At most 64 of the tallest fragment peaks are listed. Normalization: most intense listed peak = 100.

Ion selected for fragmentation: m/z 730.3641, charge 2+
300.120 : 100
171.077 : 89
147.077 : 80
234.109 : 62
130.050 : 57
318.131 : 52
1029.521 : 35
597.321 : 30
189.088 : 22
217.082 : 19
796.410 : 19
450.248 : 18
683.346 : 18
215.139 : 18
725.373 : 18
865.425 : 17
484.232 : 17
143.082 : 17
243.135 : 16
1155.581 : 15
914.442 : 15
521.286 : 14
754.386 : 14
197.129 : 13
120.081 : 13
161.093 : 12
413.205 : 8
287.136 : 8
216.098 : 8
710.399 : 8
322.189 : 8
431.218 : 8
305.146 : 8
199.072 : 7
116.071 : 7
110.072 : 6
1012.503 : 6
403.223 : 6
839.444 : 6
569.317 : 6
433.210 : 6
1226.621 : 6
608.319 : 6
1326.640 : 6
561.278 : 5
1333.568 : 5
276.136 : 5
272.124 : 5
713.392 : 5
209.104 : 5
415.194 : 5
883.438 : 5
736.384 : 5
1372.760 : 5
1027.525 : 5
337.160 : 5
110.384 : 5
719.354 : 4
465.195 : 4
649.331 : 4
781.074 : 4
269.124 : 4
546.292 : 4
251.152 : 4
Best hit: STEIFQAHIQASQ (99%)
Modified residues: none | Formula: C63H98N18O22 | Calculated monoisotopic mass: 1458.7103 Da | Share of listed intensity explained: 79% | Cleavages seen: 10 of 12
Peak assignments:
H immonium	110.072
F immonium	120.081
y1-NH3	130.050
y1	147.077
a2	161.093
b2-H2O	171.077
b2	189.088
internal AH	209.104
internal EI-CO	215.139
y2-H2O	216.098
y2-NH3	217.082
y2	234.109
internal EI	243.135
internal HI	251.152
internal FQ	276.136
y3-H2O	287.136
b3-H2O	300.120
y3	305.146
b3	318.131
internal AHI	322.189
a4	403.223
b4-H2O	413.205
y4-H2O	415.194
b4	431.218
y4	433.210
internal QAHI	450.248
internal FQAH	484.232
y5	546.292
y6	683.346
y7-H2O	736.384
y7	754.386
y8-NH3	865.425
b8	914.442
y9-NH3	1012.503
b9	1027.525
y9	1029.521
b10	1155.581
b11	1226.621

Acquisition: The sample is from Homo sapiens. Fragmented using HCD.